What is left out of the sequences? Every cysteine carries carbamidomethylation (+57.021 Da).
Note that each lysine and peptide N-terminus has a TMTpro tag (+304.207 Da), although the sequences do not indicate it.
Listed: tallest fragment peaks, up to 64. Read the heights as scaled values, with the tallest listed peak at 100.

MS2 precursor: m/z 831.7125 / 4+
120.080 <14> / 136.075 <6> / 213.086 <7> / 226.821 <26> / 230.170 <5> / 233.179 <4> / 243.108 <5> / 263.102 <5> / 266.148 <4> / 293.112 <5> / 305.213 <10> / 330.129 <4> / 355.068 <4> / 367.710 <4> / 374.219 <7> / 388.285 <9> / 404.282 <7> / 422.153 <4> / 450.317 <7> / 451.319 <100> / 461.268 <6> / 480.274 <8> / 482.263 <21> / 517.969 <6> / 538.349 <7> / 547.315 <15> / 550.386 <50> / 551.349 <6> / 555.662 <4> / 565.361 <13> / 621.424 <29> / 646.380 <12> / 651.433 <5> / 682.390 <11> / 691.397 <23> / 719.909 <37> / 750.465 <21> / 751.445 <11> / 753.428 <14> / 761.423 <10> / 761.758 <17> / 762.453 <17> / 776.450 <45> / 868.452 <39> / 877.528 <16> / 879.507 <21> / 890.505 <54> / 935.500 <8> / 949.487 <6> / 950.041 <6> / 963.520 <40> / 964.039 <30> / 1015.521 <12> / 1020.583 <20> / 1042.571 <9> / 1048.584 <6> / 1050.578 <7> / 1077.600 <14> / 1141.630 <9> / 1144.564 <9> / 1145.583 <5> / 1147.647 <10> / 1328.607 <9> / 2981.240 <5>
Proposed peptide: GANVTSDKGIIDFLNQYEEAVK
P(correct): 99%
Mods: only the fixed ones
Formula: C130[13C]21H242N30[15N]6O46
Calculated monoisotopic mass: 3322.8231 Da
Measured neutral mass: 3322.821 Da
Stretches of unproven order: G1-N3, T5-D7, I11-D12
Marked peaks: 451.319 is y1, 550.386 is y2, 621.424 is y3, 750.465 is y4, 879.507 is y5, 1042.571 is y6, 547.315 is b3, 646.380 is b4, 949.487 is b7, 691.397 is b8^2+, 719.909 is b9^2+, 776.450 is b10^2+, 890.505 is b12^2+, 964.039 is b13^2+, 1020.583 is b14^2+, 1077.600 is b15^2+, 1141.630 is b16^2+, 682.390 is b8-18^2+, 243.108 is int(NQ), 263.102 is int(DF), 293.112 is int(YE), 330.129 is int(EEA), 422.153 is int(YEE), 120.080 is Imm-F, 136.075 is Imm-Y, 305.213 is whole tag
Probable co-eluting peptide: VFMADFEDSLAPDWNK (3+), giving 551.349 is b2, 565.361 is y2, 753.428 is b4, 868.452 is b5, 963.520 is y5, 1015.521 is b6, 1144.564 is b7

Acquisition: Enzymatic digestion was performed using trypsin. Analysis was carried out on Orbitrap Fusion Lumos.